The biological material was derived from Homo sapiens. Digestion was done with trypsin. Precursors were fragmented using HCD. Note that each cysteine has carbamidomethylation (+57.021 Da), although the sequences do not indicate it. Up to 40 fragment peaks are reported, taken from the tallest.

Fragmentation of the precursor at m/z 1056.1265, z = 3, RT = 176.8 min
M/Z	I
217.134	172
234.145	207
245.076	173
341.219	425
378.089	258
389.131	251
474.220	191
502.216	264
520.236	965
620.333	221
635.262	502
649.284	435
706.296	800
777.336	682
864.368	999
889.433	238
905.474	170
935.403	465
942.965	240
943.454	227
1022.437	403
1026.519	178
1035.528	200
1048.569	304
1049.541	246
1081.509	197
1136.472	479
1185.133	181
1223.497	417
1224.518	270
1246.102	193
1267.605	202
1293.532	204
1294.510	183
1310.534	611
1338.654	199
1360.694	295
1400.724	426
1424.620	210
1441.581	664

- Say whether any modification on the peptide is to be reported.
  Yes. To be listed: deamidation on N26.

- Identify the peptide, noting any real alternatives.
  1. GSDELFSTCVTNGPFIMSSNSASAAN[+0.9840]GNDSK | secure

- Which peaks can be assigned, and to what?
  864.37 = y9; 520.24 = y5; 706.30 = y7; 777.34 = y8; 1441.58 = y15; 1310.53 = y14; 635.26 = y6; 1136.47 = y12; 935.40 = y10; 649.28 = b6; 1223.50 = y13; 1022.44 = y11; 502.22 = b5; 389.13 = b4; 234.15 = y2; 1293.53 = b12-H2O; 474.22 = a5; 1294.51 = b12-NH3; 245.08 = internal-DE

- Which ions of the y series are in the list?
  y2, y5, y6, y7, y8, y9, y10, y11, y12, y13, y14 and y15.

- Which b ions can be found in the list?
  b4, b5 and b6.

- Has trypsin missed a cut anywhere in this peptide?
  It has none.